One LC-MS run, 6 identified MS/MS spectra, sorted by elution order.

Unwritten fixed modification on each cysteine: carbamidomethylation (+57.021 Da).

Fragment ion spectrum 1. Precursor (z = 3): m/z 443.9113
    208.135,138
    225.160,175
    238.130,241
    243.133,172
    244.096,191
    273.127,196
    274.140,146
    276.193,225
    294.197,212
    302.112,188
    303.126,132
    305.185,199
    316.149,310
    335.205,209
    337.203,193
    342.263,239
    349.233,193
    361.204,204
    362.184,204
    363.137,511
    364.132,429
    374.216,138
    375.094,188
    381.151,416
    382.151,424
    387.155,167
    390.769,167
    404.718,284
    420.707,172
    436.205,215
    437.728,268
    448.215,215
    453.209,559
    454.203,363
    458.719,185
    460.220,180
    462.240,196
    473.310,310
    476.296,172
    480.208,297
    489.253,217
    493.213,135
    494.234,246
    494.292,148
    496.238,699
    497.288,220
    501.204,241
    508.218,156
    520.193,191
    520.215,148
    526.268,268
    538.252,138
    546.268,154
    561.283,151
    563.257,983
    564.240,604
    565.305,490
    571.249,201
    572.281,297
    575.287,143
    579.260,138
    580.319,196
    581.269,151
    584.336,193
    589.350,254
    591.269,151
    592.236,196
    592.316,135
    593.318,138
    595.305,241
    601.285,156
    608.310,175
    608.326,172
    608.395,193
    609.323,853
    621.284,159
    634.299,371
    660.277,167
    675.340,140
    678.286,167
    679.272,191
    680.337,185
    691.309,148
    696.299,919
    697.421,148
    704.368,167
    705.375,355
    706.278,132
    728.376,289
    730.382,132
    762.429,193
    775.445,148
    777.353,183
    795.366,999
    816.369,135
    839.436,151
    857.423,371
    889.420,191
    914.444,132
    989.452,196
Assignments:
* 496.24 = y4
* 609.32 = y5
* 437.73 = y7^2+
* 989.45 = y8
* 584.34 = b5
* 361.20 = b6^2+
* 592.32 = b10^2+
* 728.38 = y6-H2O
* 857.42 = y7-NH3
* 225.16 = b2-NH3
* 704.37 = b6-NH3
Call: LKVDQHLSDFK - 90%
PTMs: none; Mass error: +2.4 ppm; Cleavages seen: 6 of 10

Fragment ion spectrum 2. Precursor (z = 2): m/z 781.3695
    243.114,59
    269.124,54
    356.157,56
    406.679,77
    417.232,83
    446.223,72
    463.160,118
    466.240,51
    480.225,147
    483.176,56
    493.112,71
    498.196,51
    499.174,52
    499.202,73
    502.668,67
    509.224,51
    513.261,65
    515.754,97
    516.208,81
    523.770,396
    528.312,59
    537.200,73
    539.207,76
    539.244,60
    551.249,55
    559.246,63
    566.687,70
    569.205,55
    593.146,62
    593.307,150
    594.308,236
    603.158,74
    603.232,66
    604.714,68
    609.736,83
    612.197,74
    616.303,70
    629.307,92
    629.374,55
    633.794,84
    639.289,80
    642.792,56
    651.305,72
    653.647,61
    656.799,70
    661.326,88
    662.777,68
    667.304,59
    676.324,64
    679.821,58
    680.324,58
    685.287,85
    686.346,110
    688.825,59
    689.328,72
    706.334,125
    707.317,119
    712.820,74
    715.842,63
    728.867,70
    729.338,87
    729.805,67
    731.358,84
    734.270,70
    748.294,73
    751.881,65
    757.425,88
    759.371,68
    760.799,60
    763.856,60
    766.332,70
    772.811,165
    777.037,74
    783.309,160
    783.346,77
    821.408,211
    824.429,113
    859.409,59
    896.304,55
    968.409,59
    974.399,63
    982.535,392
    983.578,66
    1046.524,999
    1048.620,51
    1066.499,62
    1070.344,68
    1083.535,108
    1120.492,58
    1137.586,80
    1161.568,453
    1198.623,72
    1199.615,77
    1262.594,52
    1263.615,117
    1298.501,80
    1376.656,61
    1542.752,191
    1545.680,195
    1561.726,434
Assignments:
* 480.23 = y4
* 593.31 = y5
* 821.41 = y7
* 1046.52 = y9
* 523.77 = y9^2+
* 1161.57 = y10
* 1262.59 = y11
* 1376.66 = y13
* 688.83 = y13^2+
* 516.21 = b6
* 757.43 = y7-CH4SO
* 466.24 = y8-H2O^2+
* 982.54 = y9-CH4SO
* 651.31 = y12-H2O^2+
* 679.82 = y13-H2O^2+
* 680.32 = y13-NH3^2+
* 715.84 = y14-NH3^2+
* 498.20 = b6-H2O
* 499.17 = b6-NH3
* 1561.73 = prec
* 689.33 = y13^2+ 13C
Call: NAGGTDPQEVLSAM(ox)R - 99%
PTMs: oxidation on M14; Mass error: +2.7 ppm; Cleavages seen: 7 of 14

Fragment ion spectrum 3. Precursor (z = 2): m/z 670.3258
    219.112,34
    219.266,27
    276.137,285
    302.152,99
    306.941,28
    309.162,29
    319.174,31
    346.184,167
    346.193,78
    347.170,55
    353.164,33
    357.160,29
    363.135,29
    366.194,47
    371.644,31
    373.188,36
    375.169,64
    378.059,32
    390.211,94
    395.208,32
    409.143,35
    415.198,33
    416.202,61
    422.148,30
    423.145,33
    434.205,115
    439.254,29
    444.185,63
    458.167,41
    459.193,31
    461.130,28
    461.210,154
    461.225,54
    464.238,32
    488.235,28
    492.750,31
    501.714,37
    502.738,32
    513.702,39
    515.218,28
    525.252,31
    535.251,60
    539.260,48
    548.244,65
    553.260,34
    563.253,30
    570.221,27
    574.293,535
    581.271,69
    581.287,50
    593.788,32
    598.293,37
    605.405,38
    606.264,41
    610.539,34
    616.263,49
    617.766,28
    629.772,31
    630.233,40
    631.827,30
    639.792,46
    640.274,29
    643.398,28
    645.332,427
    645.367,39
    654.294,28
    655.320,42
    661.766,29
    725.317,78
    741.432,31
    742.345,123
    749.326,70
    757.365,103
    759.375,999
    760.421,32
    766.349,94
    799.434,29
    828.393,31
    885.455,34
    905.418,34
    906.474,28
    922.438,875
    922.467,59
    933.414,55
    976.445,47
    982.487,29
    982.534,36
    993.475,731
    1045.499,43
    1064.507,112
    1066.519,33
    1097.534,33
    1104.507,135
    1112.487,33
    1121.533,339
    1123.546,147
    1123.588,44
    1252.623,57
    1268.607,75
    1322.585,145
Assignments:
* 346.18 = y3
* 461.21 = y4
* 574.29 = y5
* 645.33 = y6
* 759.38 = y7
* 922.44 = y8
* 993.48 = y9
* 1064.51 = y10
* 1121.53 = y11
* 1268.61 = y12
* 219.11 = b2
* 276.14 = b3
* 347.17 = b4
* 581.27 = b6
* 766.35 = b8
* 444.19 = y4-NH3
* 742.35 = y7-NH3
* 905.42 = y8-NH3
* 488.24 = y9-H2O^2+
* 1104.51 = y11-NH3
* 749.33 = b8-NH3
* 976.45 = b10-H2O
* 319.17 = a4
Call: AFGAAYNAIDGNR - 99%
PTMs: none; Mass error: +4.0 ppm; Cleavages seen: 10 of 12

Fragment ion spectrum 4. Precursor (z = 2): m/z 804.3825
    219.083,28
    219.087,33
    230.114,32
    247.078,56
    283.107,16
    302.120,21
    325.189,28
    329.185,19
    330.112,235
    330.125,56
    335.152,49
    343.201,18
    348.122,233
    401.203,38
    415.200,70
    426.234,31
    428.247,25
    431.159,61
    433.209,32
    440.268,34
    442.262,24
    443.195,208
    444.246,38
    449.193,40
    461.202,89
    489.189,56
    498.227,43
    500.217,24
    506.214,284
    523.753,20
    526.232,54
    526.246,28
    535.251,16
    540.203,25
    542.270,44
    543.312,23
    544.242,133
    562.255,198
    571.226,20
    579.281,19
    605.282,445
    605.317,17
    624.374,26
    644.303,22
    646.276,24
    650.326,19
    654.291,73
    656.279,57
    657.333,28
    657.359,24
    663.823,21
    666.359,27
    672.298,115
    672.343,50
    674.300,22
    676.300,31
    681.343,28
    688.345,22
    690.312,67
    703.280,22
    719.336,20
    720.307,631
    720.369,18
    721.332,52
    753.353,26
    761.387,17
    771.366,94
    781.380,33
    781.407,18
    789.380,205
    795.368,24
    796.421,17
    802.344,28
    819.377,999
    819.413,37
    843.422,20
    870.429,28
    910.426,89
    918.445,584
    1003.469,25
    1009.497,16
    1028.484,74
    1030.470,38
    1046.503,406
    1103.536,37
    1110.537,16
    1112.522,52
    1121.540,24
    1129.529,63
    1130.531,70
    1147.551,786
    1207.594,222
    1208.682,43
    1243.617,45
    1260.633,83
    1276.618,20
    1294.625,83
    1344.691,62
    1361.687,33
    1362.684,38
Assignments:
* 335.15 = y2
* 449.19 = y3
* 506.21 = y4
* 605.28 = y5
* 720.31 = y6
* 819.38 = y7
* 918.45 = y8
* 1046.50 = y9
* 523.75 = y9^2+
* 1147.55 = y10
* 1260.63 = y11
* 1361.69 = y12
* 681.34 = y12^2+
* 247.08 = b2
* 348.12 = b3
* 461.20 = b4
* 562.26 = b5
* 690.31 = b6
* 789.38 = b7
* 1003.47 = b9
* 489.19 = y4-NH3
* 703.28 = y6-NH3
* 802.34 = y7-NH3
* 1028.48 = y9-H2O
* 1129.53 = y10-H2O
* 1130.53 = y10-NH3
* 1243.62 = y11-NH3
* 672.34 = y12-H2O^2+
* 330.11 = b3-H2O
* 443.20 = b4-H2O
* 544.24 = b5-H2O
* 672.30 = b6-H2O
* 771.37 = b7-H2O
* 870.43 = b8-H2O
* 219.08 = a2
* 433.21 = a4
* 761.39 = a7
* 795.37 = prec-H2O^2+
* 230.11 = int TQ
* 428.25 = int TQVV
* 442.26 = int ITQV
* 444.25 = int TITQ
* 1362.68 = y12 13C
Call: DMTITQVVDVGNCR - 99%
PTMs: only the fixed ones; Mass error: +3.8 ppm; Cleavages seen: 11 of 13

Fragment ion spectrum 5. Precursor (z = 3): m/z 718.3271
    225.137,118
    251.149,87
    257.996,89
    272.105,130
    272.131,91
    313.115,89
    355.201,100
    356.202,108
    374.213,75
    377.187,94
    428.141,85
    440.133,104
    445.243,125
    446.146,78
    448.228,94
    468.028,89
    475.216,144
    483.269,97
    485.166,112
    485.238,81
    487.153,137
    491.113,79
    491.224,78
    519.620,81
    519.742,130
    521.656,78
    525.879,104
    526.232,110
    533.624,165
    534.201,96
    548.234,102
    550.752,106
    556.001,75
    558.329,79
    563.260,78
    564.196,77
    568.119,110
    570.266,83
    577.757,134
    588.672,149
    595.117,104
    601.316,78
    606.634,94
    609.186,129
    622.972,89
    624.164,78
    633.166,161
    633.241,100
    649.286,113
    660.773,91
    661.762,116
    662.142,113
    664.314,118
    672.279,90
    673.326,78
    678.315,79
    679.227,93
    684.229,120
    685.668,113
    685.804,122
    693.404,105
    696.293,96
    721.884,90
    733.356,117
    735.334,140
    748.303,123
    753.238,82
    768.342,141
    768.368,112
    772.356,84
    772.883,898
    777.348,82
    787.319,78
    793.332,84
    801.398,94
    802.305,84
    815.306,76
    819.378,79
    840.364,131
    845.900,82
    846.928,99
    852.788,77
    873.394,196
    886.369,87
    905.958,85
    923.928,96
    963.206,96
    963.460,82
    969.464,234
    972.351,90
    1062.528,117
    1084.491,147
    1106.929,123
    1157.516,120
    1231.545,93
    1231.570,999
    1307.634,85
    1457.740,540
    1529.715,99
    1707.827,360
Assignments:
* 374.21 = y3
* 445.24 = y4
* 558.33 = y5
* 969.46 = y8
* 485.24 = y8^2+
* 1084.49 = y9
* 1231.57 = y10
* 1457.74 = y12
* 772.88 = y13^2+
* 1707.83 = y14
* 446.15 = b5
* 356.20 = y3-H2O
* 664.31 = y11-NH3^2+
* 845.90 = y14-NH3^2+
* 428.14 = b5-H2O
Call: DGGSEYSLIFDNCHLAAQR - 99%
PTMs: only the fixed ones; Mass error: -2.3 ppm; Cleavages seen: 9 of 18

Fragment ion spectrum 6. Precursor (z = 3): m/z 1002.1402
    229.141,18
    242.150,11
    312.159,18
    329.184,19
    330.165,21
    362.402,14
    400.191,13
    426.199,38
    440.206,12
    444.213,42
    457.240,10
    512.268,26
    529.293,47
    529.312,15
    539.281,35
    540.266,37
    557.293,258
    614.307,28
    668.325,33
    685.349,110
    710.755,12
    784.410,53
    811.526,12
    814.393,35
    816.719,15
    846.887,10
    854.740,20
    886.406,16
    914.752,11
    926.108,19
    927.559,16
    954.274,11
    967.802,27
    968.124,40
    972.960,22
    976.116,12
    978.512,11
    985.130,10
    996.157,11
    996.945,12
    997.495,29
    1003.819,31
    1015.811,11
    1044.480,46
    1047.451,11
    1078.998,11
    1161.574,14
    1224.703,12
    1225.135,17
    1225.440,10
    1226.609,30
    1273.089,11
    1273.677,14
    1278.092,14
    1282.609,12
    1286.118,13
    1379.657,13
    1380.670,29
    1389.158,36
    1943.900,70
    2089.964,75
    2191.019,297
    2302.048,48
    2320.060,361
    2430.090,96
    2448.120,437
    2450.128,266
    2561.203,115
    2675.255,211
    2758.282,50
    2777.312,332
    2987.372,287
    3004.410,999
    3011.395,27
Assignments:
* 614.31 = y5
* 784.41 = y7
* 2089.96 = y18
* 2191.02 = y19
* 2320.06 = y20
* 2448.12 = y21
* 2561.20 = y22
* 2675.26 = y23
* 926.11 = y24^3+
* 330.17 = b3
* 444.21 = b4
* 557.29 = b5
* 685.35 = b6
* 814.39 = b7
* 2302.05 = y20-H2O
* 2430.09 = y21-H2O
* 2758.28 = y24-H2O
* 1379.66 = y24-H2O^2+
* 426.20 = b4-H2O
* 539.28 = b5-H2O
* 540.27 = b5-NH3
* 668.33 = b6-NH3
* 3004.41 = prec
* 242.15 = int LQ
* 329.18 = int ITN
* 457.24 = int TNLQ
Call: DITNLQETFDDIIDEEEVTGLCGLHK - 90%
PTMs: only the fixed ones; Mass error: -1.0 ppm; Cleavages seen: 9 of 25

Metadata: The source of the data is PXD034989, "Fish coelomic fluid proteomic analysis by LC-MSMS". Proteins were digested with trypsin. The instrument in this experiment was timsTOF Pro.